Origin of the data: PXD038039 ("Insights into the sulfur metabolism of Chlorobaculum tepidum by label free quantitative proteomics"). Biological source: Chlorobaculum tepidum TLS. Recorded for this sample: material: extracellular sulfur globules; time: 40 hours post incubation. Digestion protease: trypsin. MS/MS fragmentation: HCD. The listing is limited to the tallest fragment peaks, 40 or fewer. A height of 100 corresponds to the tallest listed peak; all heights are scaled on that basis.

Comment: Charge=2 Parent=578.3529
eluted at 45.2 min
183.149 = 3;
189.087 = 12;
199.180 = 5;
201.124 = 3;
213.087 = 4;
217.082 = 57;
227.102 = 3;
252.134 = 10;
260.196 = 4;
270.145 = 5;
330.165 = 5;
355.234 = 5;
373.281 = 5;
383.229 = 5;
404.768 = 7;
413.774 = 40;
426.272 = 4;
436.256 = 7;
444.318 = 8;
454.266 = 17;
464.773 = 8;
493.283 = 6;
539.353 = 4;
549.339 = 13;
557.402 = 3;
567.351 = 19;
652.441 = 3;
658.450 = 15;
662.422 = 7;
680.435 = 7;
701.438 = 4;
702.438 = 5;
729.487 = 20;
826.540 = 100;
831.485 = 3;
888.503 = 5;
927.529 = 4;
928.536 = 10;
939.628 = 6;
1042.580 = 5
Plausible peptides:
1. TDIPATIALLK	very high, 99%
Formula: C53H94N12O16 | Theoretical neutral mass: 1154.6911 Da | Precursor error: +0.1 ppm | Matched intensity: 74% | Backbone bonds with an ion: 8 of 10 | Source protein: Peptidyl-prolyl cis-trans isomerase SurA (surA, Q8KAA2) | Measured neutral mass: 1154.691 Da | Order not shown by the fragments: T1-D2, L10-K11
What each peak is:
  260.196 y2
  373.281 y3
  444.318 y4
  557.402 y5
  658.450 y6
  729.487 y7
  826.540 y8
  413.774 y8^2
  939.628 y9
  217.082 b2
  330.165 b3
  404.768 y8-H2O^2
  189.087 a2
  252.134 int. PAT-H2O
  270.145 int. PAT
  383.229 int. IPAT
  454.266 int. PATIA
  567.351 int. PATIAL